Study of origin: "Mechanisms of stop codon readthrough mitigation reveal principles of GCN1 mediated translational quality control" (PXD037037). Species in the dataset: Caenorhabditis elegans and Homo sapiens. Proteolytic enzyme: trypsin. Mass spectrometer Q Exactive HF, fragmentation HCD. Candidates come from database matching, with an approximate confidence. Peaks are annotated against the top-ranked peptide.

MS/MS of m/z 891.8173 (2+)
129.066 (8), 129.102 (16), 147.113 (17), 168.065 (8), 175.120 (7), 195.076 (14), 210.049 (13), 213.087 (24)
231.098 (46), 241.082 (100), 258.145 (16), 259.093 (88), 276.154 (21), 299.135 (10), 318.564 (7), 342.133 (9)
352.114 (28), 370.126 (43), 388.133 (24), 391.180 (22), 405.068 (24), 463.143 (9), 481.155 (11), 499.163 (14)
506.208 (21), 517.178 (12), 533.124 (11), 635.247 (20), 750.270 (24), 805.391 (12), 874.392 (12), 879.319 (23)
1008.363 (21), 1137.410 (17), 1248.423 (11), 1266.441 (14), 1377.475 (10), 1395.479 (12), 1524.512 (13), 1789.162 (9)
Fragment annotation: 147.11 y1; 276.15 y2; 391.18 y3; 506.21 y4; 635.25 y5; 750.27 y6; 879.32 y7; 1008.36 y8; 1137.41 y9; 1266.44 y10; 1395.48 y11; 1524.51 y12; 259.09 b2; 388.13 b3; 517.18 b4; 129.10 y1-H2O; 258.15 y2-H2O; 1248.42 y10-H2O; 1377.48 y11-H2O; 241.08 b2-H2O; 370.13 b3-H2O; 499.16 b4-H2O; 231.10 a2
Peptide matches:
#1 EEEEEEEEDEDDEK (confidence 99%)
Modifications: none
Explained intensity: 74%
Source protein: Splicing factor Cactin (cacn-1, G5EG14)
Residues: 389-402
Organism: Caenorhabditis elegans
Precursor neutral mass: 1781.620 Da